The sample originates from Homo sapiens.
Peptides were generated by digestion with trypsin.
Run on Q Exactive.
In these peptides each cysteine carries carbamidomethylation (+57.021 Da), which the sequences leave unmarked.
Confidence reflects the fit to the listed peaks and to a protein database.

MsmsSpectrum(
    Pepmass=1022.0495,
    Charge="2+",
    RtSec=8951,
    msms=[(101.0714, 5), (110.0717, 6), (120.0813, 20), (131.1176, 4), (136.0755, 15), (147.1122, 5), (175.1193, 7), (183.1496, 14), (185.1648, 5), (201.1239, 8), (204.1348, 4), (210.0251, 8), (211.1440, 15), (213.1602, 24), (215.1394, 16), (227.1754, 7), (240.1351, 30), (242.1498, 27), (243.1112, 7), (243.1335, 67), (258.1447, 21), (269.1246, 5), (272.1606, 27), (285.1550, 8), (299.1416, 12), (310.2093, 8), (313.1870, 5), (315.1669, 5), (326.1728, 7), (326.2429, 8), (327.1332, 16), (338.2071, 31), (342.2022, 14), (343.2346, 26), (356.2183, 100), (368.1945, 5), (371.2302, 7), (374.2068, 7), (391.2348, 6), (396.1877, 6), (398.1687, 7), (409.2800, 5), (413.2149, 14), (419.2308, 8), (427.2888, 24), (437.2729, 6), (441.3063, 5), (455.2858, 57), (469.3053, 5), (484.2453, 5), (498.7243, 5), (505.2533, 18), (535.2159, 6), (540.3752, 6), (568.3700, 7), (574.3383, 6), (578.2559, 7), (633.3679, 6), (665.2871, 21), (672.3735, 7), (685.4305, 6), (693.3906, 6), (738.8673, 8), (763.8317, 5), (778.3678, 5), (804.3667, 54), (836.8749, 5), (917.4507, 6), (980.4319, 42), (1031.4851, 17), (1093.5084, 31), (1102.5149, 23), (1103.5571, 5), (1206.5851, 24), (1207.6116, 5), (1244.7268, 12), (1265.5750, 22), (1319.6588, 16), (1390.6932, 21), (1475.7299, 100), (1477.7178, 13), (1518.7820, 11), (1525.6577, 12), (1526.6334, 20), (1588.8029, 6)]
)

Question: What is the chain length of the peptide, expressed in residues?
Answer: 18 residues.

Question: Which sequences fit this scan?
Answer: ELLVLPIYANLPSDMQAR (0.99)

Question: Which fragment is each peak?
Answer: [(101.0714, "imm. Q"), (136.0755, "imm. Y"), (175.1193, "y1"), (183.1496, "internal-LP-28"), (185.1648, "internal-LV-28"), (211.1440, "internal-LP"), (213.1602, "internal-LV"), (215.1394, "a2"), (227.1754, "internal-LL"), (243.1335, "b2"), (310.2093, "internal-VLP"), (326.2429, "internal-LLV"), (338.2071, "b3-18"), (356.2183, "b3"), (374.2068, "internal-PIY"), (427.2888, "a4"), (437.2729, "b4-18"), (455.2858, "b4"), (505.2533, "y4"), (540.3752, "a5"), (568.3700, "b5"), (804.3667, "y7"), (917.4507, "y8"), (1031.4851, "y9"), (1102.5149, "y10"), (1475.7299, "y13"), (1588.8029, "y14")]
Likely also present: VTGLFPGNYVESIMHYTD [z=2] - b2 201.1239, b3 258.1447, b4 371.2302, y4 535.2159, b7 672.3735, y13 1525.6577